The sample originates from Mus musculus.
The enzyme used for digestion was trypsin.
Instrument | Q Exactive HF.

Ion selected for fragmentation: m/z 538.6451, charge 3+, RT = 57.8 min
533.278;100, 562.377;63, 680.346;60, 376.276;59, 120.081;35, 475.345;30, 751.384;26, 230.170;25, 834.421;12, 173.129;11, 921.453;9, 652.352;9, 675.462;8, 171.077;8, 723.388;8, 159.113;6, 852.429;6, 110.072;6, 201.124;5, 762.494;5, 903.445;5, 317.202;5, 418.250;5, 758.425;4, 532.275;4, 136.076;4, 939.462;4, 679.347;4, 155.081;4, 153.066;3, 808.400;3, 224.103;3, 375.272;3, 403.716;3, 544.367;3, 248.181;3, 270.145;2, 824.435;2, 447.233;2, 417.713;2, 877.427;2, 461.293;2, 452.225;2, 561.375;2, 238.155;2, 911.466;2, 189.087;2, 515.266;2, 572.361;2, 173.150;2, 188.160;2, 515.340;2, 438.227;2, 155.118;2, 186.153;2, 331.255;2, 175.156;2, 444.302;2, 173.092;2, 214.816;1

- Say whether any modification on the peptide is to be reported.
  Yes, as follows: a TMT 6/10/11-plex tag on the N-terminus and a TMT 6/10/11-plex tag on K11.

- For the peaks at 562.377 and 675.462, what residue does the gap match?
  The gap equals 113.085 and corresponds to leucine or isoleucine (L/I), which has a residue mass of 113.084.

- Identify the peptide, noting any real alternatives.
  * [TMT6plex]-STDFATSLSVK[TMT6plex] [firm]

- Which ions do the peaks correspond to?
  120.081: F immonium | 155.081: internal-AT-H2O | 171.077: internal-TS-H2O | 173.092: internal-AT | 173.129: internal-SL-CO | 189.087: internal-TS | 201.124: internal-SL | 230.170: tag ion | 317.202: b1 | 376.276: y1 | 418.250: b2 | 475.345: y2 | 515.266: b3-H2O | 533.278: b3 | 544.367: y3-H2O | 562.377: y3 | 652.352: a4 | 675.462: y4 | 680.346: b4 | 723.388: a5 | 751.384: b5 | 762.494: y5 | 824.435: a6 | 834.421: b6-H2O | 852.429: b6 | 911.466: a7 | 921.453: b7-H2O | 939.462: b7

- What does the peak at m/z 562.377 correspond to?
  It is y3 at m/z 562.377: the last 3 residues (SVK), charge 1+.

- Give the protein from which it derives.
  Titin (Ttn, A2ASS6), residues 24383 to 24393.

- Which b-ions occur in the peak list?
  b1, b2, b3, b4, b5, b6 and b7.

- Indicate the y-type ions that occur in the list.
  y1, y2, y3, y4 and y5.